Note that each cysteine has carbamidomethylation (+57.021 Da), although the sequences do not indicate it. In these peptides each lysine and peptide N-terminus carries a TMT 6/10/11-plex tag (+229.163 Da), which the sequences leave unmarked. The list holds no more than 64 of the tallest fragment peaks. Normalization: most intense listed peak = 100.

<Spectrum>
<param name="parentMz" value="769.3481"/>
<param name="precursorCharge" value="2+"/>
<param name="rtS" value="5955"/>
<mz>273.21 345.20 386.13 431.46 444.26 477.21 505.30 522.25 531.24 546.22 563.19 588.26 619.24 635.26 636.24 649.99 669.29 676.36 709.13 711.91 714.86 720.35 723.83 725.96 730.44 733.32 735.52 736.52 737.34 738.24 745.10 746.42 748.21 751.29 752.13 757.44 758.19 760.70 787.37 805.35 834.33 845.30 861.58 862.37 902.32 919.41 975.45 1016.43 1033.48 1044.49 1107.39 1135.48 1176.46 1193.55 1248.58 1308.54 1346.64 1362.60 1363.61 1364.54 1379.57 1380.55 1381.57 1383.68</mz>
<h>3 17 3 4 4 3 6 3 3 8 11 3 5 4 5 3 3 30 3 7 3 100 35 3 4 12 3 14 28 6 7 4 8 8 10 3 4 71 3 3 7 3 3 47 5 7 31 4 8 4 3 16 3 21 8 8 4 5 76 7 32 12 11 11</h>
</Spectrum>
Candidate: DCNNEICIDR (99%)
PTMs: only the fixed ones | Formula: C57[13C]4H101N18[15N]O23S2 | Calculated monoisotopic mass: 1536.6864 Da | Precursor error: -3.1 ppm | Matched intensity: 53% | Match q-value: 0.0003 | From protein: UMP-CMP kinase (Cmpk1, Q4KM73) | Protein positions: 121-130 | Precursor neutral mass: 1536.682 Da | Termini: one end was not made by the enzyme | Stretches of unproven order: none
Interpreted peaks:
| m/z | ion |
|---|---|
| 273.21 | y2-NH3 |
| 345.20 | b1 |
| 386.13 | y3-NH3 |
| 477.21 | a2 |
| 505.30 | b2 |
| 546.22 | y4-NH3 |
| 563.19 | y4 |
| 619.24 | b3 |
| 676.36 | y5 |
| 733.32 | b4 |
| 760.70 | parent-H2O^2 |
| 787.37 | y6-H2O |
| 805.35 | y6 |
| 834.33 | a5 |
| 845.30 | b5-NH3 |
| 862.37 | b5 |
| 902.32 | y7-NH3 |
| 919.41 | y7 |
| 975.45 | b6 |
| 1016.43 | y8-NH3 |
| 1033.48 | y8 |
| 1135.48 | b7 |
| 1176.46 | y9-NH3 |
| 1193.55 | y9 |
| 1248.58 | b8 |
| 1346.64 | b9-NH3 |
| 1363.61 | b9 |
| 1364.54 | b9 isotope |

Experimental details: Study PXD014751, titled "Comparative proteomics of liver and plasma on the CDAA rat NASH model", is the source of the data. Material from Rattus norvegicus was analysed. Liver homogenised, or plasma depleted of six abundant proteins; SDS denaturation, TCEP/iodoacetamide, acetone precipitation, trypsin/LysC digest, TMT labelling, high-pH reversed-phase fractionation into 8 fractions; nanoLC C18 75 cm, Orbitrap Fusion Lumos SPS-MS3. Sample details: strain: Han Wistar (RjHan:WI); time: 12 weeks on diet; diet: CDAA and CSAA animals mixed in one TMT plex. The enzyme used for digestion was trypsin. Fragmentation by CID; spectra measured on Orbitrap Fusion Lumos. MS2 resolution: low (0.5 m/z tolerance).